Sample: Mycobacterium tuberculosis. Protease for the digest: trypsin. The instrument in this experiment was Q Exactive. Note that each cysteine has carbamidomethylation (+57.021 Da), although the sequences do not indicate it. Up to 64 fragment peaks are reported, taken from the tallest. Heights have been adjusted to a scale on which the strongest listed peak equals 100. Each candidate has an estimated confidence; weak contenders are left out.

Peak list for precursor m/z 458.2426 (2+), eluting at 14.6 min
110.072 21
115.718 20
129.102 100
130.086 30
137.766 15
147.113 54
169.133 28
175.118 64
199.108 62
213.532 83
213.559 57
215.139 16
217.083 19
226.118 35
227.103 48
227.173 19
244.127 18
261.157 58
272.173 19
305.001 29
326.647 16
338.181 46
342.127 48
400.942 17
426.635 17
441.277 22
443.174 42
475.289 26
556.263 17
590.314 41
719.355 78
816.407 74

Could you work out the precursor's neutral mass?
The calculation (m/z − 1.00728) × 2 returns 914.471 Da.

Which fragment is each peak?
y1 +K 147.113
y2 +N 261.157
y4 +TL 475.289
y5 +D 590.314
y6 +E 719.355
y7 +P 816.407
y1-H2O 129.102
y1-NH3 130.086
y2-NH3 244.127
a2 169.133
int. PED 342.127
int. PEDT 443.174
int. PEDTL 556.263

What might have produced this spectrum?
* VPEDTLNK 99%

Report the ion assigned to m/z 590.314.
The peak at m/z 590.314 is the ion y5, which here means the last 5 residues (DTLNK), charge 1+.

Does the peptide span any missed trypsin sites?
Missed sites: 0.

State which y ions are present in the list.
y1, y2, y4, y5, y6 and y7.

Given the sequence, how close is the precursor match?
Calc. m/z 458.2427, error -0.3 ppm.